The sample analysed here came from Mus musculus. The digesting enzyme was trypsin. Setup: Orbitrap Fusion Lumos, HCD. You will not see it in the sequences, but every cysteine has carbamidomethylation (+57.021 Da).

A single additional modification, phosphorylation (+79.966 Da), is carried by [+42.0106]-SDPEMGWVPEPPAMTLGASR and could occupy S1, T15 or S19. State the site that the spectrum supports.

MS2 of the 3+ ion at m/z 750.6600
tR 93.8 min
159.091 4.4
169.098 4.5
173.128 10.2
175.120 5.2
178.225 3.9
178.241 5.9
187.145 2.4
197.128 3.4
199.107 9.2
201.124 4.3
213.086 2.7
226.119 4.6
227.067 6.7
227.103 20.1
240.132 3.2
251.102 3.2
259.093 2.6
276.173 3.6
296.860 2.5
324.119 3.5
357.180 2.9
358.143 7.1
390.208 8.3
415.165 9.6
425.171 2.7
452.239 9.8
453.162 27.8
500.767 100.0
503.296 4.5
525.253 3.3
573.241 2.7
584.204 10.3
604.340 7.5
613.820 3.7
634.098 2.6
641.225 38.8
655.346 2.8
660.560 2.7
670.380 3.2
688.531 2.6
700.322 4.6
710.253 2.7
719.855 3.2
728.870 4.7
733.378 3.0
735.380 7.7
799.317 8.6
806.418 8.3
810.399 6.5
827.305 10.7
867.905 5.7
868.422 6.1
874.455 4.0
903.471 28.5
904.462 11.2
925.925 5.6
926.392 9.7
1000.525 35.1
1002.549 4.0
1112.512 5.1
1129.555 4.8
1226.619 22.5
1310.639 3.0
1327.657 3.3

S1 bears the modification, and the peptide is [+42.0106]-S[+79.9663]DPEMGWVPEPPAMTLGASR. S1 fits y10 2+ at 500.767, y9 at 903.471 and y10 at 1000.525; the alternative, T15, fails to. The signal assigned to y10 2+ at 500.767, y9 at 903.471 and y10 at 1000.525 is compatible with S1 and not with S19.

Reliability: secure
Peak labels: 500.767 = y10 2+, 641.225 = b6-H3PO4, 1000.525 = y10, 903.471 = y9, 453.162 = b4-H3PO4, 1226.619 = y12, 227.103 = internal-PE, 827.305 = b7-H3PO4, 584.204 = b5-H3PO4, 452.239 = y9 2+, 415.165 = internal-PEMG, 199.107 = internal-PE-CO, 806.418 = y8, 390.208 = y4, 735.380 = y7, 604.340 = y6, 358.143 = internal-PEM, 227.067 = b2-H3PO4, 175.120 = y1, 1129.555 = y11, 169.098 = internal-PA, 503.296 = y5, 159.091 = immonium W, 613.820 = y12 2+, 324.119 = b3-H3PO4, 197.128 = internal-VP, 213.086 = internal-DP